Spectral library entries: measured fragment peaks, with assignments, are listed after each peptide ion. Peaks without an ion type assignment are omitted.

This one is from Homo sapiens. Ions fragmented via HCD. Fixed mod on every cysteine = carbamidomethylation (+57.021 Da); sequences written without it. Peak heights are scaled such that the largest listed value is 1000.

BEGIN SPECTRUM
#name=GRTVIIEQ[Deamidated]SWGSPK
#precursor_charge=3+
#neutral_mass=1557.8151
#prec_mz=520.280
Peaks
919.419; 332 <y(8)> | 790.375; 295 <y(7)> | 769.457; 228 <b(7)> | 661.335; 345 <y(6)> | 640.416; 379 <b(6)> |
612.418; 153 <a(6)> | 574.296; 184 <y(5)> | 527.331; 1000 <b(5)> | 499.338; 279 <a(5)> | 414.248; 331 <b(4)> |
388.220; 269 <y(4)> | 370.209; 203 <y(4)-H2O> | 331.200; 158 <y(3)> | 244.167; 494 <y(2)> | 243.135; 141 <int IE> |
215.140; 162 <int IE-CO> | 159.092; 415 <imm W> | 147.113; 380 <y(1)> | 130.087; 249 <y(1)-NH3> | 129.103; 471 <y(1)-H2O> |
102.056; 419 <imm E>
END SPECTRUM
Match confidence: 99%

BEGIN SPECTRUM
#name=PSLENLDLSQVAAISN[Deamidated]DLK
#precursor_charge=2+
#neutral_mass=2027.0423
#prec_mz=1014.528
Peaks
1259.662; 161 <y(12)> | 1146.595; 161 <y(11)> | 931.495; 141 <y(9)> | 832.431; 368 <y(8)> | 769.367; 161 <b(7)> |
761.402; 171 <y(7)> | 690.359; 166 <y(6)> | 654.346; 109 <b(6)> | 637.319; 388 <b(6)-NH3> | 577.283; 1000 <y(5)> |
524.233; 358 <b(5)-NH3> | 490.253; 154 <y(4)> | 427.220; 314 <b(4)> | 375.221; 361 <y(3)> | 298.174; 137 <b(3)> |
280.165; 195 <b(3)-H2O> | 260.196; 860 <y(2)> | 228.133; 120 <int NL> | 185.092; 458 <b(2)> | 167.081; 464 <b(2)-H2O> |
147.112; 491 <y(1)> | 130.086; 170 <y(1)-NH3> | 129.102; 195 <y(1)-H2O>
END SPECTRUM
Match confidence: 99%